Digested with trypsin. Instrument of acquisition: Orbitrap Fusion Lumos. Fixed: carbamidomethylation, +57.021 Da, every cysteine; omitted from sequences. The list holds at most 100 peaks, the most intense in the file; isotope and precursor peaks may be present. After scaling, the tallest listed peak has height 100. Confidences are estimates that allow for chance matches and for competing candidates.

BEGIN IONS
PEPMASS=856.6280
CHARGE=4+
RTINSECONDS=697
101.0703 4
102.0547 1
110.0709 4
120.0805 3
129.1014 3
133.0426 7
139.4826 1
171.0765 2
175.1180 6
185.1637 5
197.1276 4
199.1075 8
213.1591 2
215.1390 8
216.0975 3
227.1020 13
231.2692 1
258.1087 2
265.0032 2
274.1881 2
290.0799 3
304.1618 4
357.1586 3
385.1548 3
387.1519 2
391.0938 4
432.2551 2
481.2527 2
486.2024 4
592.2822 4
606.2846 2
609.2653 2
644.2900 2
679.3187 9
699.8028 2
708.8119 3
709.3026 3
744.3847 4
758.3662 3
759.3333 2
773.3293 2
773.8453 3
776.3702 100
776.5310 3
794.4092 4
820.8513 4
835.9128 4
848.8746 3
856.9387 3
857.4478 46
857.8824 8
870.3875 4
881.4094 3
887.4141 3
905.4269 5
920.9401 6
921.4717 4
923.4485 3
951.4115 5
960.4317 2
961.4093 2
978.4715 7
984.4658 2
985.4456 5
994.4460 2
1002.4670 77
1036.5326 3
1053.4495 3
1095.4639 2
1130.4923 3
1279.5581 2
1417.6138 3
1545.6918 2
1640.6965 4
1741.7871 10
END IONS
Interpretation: ELCDDEKEFIHFPVCEGTSQPEPSCSAVR
Match confidence: good
Molecular formula: C144H219N39O52S3
Theoretical neutral mass: 3422.4853 Da
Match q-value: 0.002
Order not fixed by the main ion series: E1-I10, F12-C15, E16-G17, T18-Q20, S26-A27
What each peak is: [(175.1180, "y1 +R"), (274.1881, "y2 +V"), (432.2551, "y4 +SA"), (592.2822, "y5 +C"), (679.3187, "y6 +S"), (776.3702, "y7 +P"), (905.4269, "y8 +E"), (1002.4670, "y9 +P"), (1279.5581, "b10"), (708.8119, "b11^2+ +H"), (960.4317, "b15^2+"), (1053.4495, "b17^2+ +EG"), (758.3662, "y7-H2O"), (759.3333, "y7-NH3"), (887.4141, "y8-H2O"), (984.4658, "y9-H2O"), (985.4456, "y9-NH3"), (385.1548, "b3-H2O"), (699.8028, "b11-H2O^2+"), (1545.6918, "b12-H2O"), (773.3293, "b12-H2O^2+"), (1741.7871, "b14-H2O"), (951.4115, "b15-H2O^2+"), (1095.4639, "b18-NH3^2+"), (102.0547, "a1"), (215.1390, "a2"), (197.1276, "int PV"), (199.1075, "int PE-CO"), (216.0975, "int SQ"), (227.1020, "int PE"), (290.0799, "int CE"), (357.1586, "int PVC"), (391.0938, "int CDD"), (481.2527, "int HFPV"), (486.2024, "int PVCE"), (101.0703, "Imm-Q"), (110.0709, "Imm-H"), (120.0805, "Imm-F"), (133.0426, "Imm-C(cam)")]